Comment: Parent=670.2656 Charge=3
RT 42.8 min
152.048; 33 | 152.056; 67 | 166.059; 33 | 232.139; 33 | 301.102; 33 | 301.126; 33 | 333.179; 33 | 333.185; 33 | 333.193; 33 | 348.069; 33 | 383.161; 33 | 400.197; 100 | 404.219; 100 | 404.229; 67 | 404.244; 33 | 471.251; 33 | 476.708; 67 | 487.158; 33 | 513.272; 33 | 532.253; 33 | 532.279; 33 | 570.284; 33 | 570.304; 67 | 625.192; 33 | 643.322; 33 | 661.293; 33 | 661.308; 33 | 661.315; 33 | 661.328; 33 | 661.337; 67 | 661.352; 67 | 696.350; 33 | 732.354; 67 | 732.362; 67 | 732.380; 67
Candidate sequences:
  GRADIGS[+79.9663]S[+79.9663]DEEAEQAASR 0.90
Modified residues: phosphorylation on S7 and phosphorylation on S8
Elemental formula: C71H119N25O39P2
Error: +8.8 ppm
Matched intensity: 31%
Cleavages seen: 8 of 17
From protein: ubiquitinyl hydrolase 1 (CHLRE_14g629300v5, A0A2K3CYM2)
Measured neutral mass: 2007.775 Da
Order taken from the database: G1-D4, S7-E11, A16-R18
Marked peaks:
y3	333.185
b4-NH3	383.161
b4	400.197
y4	404.229
b5	513.272
y5	532.279
b6	570.304
y6-H2O	643.322
y6	661.328
y7	732.362

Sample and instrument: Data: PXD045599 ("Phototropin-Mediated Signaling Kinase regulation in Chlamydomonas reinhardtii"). Biological source: Chlamydomonas reinhardtii. The protein sample was treated with trypsin for digestion. Instrument | TripleTOF 5600.